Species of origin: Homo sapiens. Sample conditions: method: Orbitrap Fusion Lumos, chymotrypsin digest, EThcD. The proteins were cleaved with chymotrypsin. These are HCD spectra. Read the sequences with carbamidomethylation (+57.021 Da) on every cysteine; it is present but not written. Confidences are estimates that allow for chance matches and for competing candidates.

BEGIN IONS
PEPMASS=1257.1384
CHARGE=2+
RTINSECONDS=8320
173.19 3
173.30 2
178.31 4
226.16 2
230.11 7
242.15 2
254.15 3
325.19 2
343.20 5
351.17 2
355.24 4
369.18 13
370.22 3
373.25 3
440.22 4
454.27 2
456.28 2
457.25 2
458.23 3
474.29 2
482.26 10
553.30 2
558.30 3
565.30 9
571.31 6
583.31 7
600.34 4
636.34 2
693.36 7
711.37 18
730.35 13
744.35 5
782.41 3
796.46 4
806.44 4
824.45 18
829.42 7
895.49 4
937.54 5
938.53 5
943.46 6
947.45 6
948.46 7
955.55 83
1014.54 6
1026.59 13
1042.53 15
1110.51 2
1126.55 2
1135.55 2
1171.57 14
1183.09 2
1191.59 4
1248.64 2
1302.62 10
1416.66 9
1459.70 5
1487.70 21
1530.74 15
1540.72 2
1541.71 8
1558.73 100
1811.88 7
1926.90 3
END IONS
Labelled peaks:
- 373.25: y_3
- 474.29: y_4
- 955.55: y_9
- 1026.59: y_10
- 370.22: b_3
- 457.25: b_4
- 558.30: b_5
- 730.35: b_7
- 829.42: b_8
- 943.46: b_9
- 1042.53: b_10
- 1171.57: b_11
- 1302.62: b_12
- 1416.66: b_13
- 1487.70: b_14
- 744.35: b_14 2+
- 1558.73: b_15
- 1811.88: b_18
- 1926.90: b_19
- 1191.59: b_23 2+
- 355.24: y_3-H2O
- 456.28: y_4-H2O
- 937.54: y_9-H2O
- 938.53: y_9-NH3
- 1540.72: b_15-H2O
- 1541.71: b_15-NH3
- 1126.55: b_22-NH3 2+
- 1183.09: b_23-NH3 2+
- 1014.54: a_10
- 1459.70: a_14
- 1530.74: a_15
- 1248.64: precursor-NH3 2+
- 230.11: internal TQ
- 242.15: internal QL
- 254.15: internal PGV
- 325.19: internal APGV
- 343.20: internal LTQ
- 369.18: internal PGVD
- 458.23: internal DLTQ
- 482.26: internal PGVDL
- 583.31: internal PGVDLT
First choice: RNVSTGDVNVEMNAAPGVDLTQLL
Assignment confidence: 99%
Other candidates: none close
PTMs: none
Elemental formula: C105H177N31O38S
Intensity explained: 79%
Backbone bonds with an ion: 17 of 23
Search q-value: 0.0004
From protein: Keratin, type I cytoskeletal 10 (KRT10, P13645)
Location: 295-318
Order taken from the database: R1-V3, G6-D7, P16-V18, Q22-L23